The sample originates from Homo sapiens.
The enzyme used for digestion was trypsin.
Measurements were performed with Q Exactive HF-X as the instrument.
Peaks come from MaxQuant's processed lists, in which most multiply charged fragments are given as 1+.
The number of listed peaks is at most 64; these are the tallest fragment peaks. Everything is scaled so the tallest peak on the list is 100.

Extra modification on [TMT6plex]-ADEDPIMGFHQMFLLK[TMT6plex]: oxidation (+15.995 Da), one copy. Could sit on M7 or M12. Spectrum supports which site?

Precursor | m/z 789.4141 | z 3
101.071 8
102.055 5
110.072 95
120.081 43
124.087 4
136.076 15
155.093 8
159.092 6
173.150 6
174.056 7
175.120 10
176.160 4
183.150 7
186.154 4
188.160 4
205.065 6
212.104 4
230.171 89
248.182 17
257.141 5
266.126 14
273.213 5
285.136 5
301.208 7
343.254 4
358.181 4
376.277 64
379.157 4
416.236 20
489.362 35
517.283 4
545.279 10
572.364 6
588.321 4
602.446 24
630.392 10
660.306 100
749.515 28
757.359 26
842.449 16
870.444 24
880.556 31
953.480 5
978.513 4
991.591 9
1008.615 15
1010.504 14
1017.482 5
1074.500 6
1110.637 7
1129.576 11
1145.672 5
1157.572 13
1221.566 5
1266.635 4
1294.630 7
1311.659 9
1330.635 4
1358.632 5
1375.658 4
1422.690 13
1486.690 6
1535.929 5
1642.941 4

It sits on M7: [TMT6plex]-ADEDPIM[Oxidation]GFHQMFLLK[TMT6plex]. The assignment to M7 agrees with y5 at 880.556, y6 at 1008.615 and b11 at 1486.690, while the assignment to M12 does not.

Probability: 99%
Ion assignments:
imm(Q): 101.071
imm(E): 102.055
imm(H): 110.072
imm(F): 120.081
int. M[Oxidation]G: 205.065
intact tag: 230.171
int. FH-CO: 257.141
int. HQ: 266.126
a1: 273.213
int. FH: 285.136
b1: 301.208
int. PIM[Oxidation]: 358.181
y1: 376.277
b2: 416.236
y2: 489.362
a3: 517.283
b3: 545.279
y3: 602.446
b4: 660.306
y4: 749.515
b5: 757.359
a6: 842.449
b6: 870.444
y5: 880.556
b7-CH4SO: 953.480
y6-NH3: 991.591
y6: 1008.615
b8-CH4SO: 1010.504
b7: 1017.482
b8: 1074.500
y7: 1145.672
b9-CH4SO: 1157.572
b9: 1221.566
b10-CH4SO: 1294.630
a10: 1330.635
b10: 1358.632
b11-CH4SO: 1422.690
b11: 1486.690
y12-CH4SO: 1642.941